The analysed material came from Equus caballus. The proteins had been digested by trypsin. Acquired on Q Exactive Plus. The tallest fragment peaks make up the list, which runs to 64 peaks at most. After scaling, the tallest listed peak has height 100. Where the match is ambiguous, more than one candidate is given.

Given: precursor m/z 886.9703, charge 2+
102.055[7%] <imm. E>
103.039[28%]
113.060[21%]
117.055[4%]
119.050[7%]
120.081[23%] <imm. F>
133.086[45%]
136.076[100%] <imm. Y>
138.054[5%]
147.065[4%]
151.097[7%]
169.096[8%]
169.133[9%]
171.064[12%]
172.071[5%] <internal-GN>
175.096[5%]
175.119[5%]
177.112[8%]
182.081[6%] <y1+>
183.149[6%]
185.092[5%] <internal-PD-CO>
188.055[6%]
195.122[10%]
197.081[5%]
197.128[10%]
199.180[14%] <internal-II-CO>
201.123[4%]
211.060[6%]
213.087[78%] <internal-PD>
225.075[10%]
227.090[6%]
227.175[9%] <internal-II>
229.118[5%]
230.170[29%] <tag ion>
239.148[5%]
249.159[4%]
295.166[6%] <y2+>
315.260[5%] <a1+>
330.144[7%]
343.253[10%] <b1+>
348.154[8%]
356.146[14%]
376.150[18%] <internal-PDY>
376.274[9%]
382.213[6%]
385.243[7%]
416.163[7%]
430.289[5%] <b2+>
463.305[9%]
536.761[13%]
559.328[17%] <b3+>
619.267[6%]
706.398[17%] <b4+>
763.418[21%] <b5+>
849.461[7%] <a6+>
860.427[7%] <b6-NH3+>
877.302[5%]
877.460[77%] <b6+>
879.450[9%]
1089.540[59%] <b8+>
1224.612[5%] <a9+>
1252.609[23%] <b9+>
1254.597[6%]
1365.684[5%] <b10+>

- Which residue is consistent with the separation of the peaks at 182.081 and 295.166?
  It works out to 113.085, which fits leucine or isoleucine (L/I) (residue mass 113.084).

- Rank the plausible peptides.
  (+229.16)-LSEFGNPDYIIIY
Assignment confidence: confident

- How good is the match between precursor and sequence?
  theoretical_mz=886.9690; error=+1.4 ppm.

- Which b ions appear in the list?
  b1, b2, b3, b4, b5, b6, b8, b9 and b10.